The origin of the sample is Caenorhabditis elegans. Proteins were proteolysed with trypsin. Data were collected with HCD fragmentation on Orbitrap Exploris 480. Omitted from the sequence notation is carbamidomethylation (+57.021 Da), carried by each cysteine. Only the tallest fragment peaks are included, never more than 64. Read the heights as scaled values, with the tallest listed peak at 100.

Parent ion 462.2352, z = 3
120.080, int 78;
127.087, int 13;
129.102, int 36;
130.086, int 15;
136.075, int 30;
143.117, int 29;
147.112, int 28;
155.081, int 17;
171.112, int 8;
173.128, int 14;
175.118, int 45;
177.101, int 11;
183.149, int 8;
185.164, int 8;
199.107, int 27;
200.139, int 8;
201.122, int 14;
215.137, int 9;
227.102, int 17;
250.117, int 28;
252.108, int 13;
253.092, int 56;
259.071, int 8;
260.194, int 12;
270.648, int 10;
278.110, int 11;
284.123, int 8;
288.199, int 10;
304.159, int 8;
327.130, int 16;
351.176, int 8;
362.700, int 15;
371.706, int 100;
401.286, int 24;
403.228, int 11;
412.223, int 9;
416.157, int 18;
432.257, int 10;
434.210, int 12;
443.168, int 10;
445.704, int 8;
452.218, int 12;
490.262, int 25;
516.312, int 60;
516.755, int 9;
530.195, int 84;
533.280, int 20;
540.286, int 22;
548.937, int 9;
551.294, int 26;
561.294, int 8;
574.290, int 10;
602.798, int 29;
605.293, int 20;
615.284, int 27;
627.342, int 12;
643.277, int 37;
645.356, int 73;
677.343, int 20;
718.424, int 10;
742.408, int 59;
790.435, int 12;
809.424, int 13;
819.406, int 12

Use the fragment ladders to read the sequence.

Precursor m/z 462.2352, charge 3+, neutral mass 1383.684 Da.

Series: y; read from: C-terminus; start: water plus a proton (19.018):
y1 175.118: +156.100 = R
y2 288.199: +113.081 = L/I
y3 401.286: +113.087 = L/I
y4 516.312: +115.026 = D
y5 645.356: +129.044 = E
y6 742.408: +97.052 = P
Interval from the last y ion to the full peptide (MH+): 642.28 = a gap, not read here

Starting from a proton (1.007), the b series reads from the N-terminus:
b2 253.092: +252.085 = possibly D + H (order not shown)
b3 416.157: +163.065 = Y
b? 530.195: +114.038 = perhaps N, or G + G
b? 643.277: +113.082 = L/I

So far the sequence reads <252.085>Y<114.038>LPEDLLR, with masses in place of the unread parts. Leu and Ile weigh the same, so both are written L.

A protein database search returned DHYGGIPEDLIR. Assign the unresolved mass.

Gap 252.085 -> DH (252.086)
Gap 114.038 -> GG (114.043)
The peptide's calculated mass is 1383.678 Da.

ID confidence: 0.99
Identified fragments:
  371.706 y6^2+
  530.195 b5
  645.356 y5
  516.312 y4
  742.408 y6
  253.092 b2
  175.118 y1
  643.277 b6
  136.075 imm. Y
  143.117 internal-GI-28
  199.107 internal-PE-28
  615.284 a6
  401.286 y3
  416.157 b3
  227.102 internal-PE
  362.700 y6-18^2+
  627.342 y5-18
  278.110 internal-YGG
  288.199 y2
  171.112 internal-GI